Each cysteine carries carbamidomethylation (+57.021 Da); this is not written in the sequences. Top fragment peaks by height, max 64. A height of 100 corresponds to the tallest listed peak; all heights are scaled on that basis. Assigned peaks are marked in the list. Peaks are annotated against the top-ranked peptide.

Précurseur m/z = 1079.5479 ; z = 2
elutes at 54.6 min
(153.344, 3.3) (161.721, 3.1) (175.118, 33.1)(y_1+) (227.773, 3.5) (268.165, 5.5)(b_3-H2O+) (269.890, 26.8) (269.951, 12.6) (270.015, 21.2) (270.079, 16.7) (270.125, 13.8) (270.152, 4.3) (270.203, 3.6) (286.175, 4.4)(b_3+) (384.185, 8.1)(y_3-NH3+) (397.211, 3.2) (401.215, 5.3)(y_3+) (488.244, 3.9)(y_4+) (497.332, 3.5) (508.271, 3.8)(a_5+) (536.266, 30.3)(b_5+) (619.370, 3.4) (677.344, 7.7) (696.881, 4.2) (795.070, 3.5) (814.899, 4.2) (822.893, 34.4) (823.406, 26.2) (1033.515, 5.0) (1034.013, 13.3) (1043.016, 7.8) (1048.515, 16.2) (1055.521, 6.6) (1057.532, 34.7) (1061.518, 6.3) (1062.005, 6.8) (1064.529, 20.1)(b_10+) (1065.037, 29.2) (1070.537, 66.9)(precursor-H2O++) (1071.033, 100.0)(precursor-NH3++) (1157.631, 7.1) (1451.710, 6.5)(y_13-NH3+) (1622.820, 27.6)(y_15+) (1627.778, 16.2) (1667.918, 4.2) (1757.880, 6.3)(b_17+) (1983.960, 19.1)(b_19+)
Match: VSVVEPGNFIAATSLYSPER, carrying a sodium ion in place of a proton (+21.982 Da) at an undetermined site - about even
Neutral mass: 2157.081 Da

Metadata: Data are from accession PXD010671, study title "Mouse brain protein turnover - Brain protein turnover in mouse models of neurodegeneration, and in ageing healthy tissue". Source species: Mus musculus. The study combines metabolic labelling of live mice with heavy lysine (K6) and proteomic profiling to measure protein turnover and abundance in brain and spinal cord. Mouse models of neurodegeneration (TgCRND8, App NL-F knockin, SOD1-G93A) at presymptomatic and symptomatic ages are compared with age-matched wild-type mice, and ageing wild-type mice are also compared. Conditions of this sample: medium: heavy lysine (13C6-lysine) diet. The proteins were cleaved with trypsin. Run on Q Exactive, fragmented with HCD.